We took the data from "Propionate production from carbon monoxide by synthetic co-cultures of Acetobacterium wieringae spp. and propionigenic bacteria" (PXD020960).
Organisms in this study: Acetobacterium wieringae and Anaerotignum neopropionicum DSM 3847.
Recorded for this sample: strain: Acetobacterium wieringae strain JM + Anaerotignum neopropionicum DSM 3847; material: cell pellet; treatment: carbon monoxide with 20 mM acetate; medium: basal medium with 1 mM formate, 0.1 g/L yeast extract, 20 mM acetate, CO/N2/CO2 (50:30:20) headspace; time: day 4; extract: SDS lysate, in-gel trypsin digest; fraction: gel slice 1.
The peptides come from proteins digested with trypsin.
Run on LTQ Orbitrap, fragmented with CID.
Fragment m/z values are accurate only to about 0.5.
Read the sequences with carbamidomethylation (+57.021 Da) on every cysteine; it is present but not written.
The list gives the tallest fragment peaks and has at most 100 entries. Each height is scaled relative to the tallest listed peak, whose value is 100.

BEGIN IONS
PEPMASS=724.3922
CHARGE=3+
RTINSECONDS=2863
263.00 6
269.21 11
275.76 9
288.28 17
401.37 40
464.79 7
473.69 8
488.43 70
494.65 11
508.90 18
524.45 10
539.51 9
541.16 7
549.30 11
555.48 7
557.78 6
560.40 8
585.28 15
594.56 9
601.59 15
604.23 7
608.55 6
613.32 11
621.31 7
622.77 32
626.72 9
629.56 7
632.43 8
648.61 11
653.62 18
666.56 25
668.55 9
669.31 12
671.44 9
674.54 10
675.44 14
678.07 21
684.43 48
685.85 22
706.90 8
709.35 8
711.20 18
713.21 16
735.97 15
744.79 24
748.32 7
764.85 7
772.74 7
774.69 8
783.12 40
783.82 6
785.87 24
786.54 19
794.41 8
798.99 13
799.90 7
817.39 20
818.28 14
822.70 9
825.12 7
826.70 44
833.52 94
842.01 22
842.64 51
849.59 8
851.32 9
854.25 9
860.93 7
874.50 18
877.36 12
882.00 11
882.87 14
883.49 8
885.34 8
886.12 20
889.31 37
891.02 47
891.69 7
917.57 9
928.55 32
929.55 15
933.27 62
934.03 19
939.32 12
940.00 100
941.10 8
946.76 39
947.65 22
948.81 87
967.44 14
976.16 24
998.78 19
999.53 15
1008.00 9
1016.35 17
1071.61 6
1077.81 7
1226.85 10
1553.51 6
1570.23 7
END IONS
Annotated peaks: 288.28 y2 +LR, 401.37 y3 +I, 488.43 y4 +S, 601.59 y5 +I, 946.76 y8 +EDT, 622.77 y11^2+ +PTV, 744.79 y13^2+ +DE, 948.81 y17^2+, 585.28 b5, 684.43 b6 +V, 928.55 b8 +DE, 785.87 b14^2+, 842.64 b15^2+ +I, 886.12 b16^2+ +S, 891.02 y16-18^2+, 833.52 b15-18^2+, 613.32 b11^2+ or y11-18^2+, 678.07 b12^2+ or y12-18^2+, 947.65 y8 13C
Best hit: FQPVLVDEPTVEDTISILR
Assignment confidence: almost certain, 99%
Mods: none
Matched intensity: 39%
Cleavages seen: 9 of 18
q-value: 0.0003
Protein: Chaperone protein ClpB (clpB, A0ABY6HJ26)
Protein positions: 338-356